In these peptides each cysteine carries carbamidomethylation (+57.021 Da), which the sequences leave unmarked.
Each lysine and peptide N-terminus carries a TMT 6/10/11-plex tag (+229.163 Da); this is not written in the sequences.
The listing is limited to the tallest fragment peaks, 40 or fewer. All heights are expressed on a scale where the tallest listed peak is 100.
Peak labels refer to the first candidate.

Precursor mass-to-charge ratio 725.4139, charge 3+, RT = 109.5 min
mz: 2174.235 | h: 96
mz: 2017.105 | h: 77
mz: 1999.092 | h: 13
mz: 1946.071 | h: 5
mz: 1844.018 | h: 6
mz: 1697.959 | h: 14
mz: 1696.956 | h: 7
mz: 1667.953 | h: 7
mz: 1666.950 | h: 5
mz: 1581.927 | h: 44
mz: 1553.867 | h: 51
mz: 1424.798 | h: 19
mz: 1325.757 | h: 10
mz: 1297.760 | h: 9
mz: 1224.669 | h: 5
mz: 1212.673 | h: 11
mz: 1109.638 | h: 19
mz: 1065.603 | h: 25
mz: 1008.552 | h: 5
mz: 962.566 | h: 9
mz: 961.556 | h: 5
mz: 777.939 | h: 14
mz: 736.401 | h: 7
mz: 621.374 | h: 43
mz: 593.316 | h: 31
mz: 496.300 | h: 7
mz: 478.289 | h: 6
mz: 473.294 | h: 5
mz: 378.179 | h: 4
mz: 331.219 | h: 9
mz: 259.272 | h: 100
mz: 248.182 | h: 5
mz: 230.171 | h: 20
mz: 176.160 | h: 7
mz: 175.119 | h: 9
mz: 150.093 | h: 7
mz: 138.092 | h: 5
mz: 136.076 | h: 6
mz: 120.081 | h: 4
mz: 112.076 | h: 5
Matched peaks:
  175.12 y1 +R
  621.37 y5
  736.40 y6 +D
  962.57 y8 +LI
  1109.64 y9 +F
  1224.67 y10 +D
  1581.93 y11 +K
  1696.96 y12 +N[+0.9840]
  1844.02 y13 +F
  331.22 b1 +T
  478.29 b2 +F
  593.32 b3 +N[+0.9840]
  1065.60 b5 +KD
  1212.67 b6 +F
  1325.76 b7 +L
  1553.87 b9 +ID
  1666.95 b10 +L
  378.18 y3-NH3
  1297.76 a7
  2174.24 precursor
  473.29 int. N[+0.9840]K
  120.08 imm F
  136.08 imm Y
  230.17 intact tag
  1667.95 b10 isotope
  1697.96 y12 isotope
First choice: TFN[+0.9840]KDFLIDLIGYR 99%
PTMs: deamidation on N3; Elemental formula: C97[13C]8H162N20[15N]2O27; Matched intensity: 63%; Backbone bonds with an ion: 11 of 13; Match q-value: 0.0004

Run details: The sample originates from Bacillus subtilis PY79. Sample conditions: strain: PY79; material: mature spores; extract: high pH reversed-phase peptide fraction; fraction: 7. For digestion, trypsin was used. The peptides were measured on Orbitrap Fusion.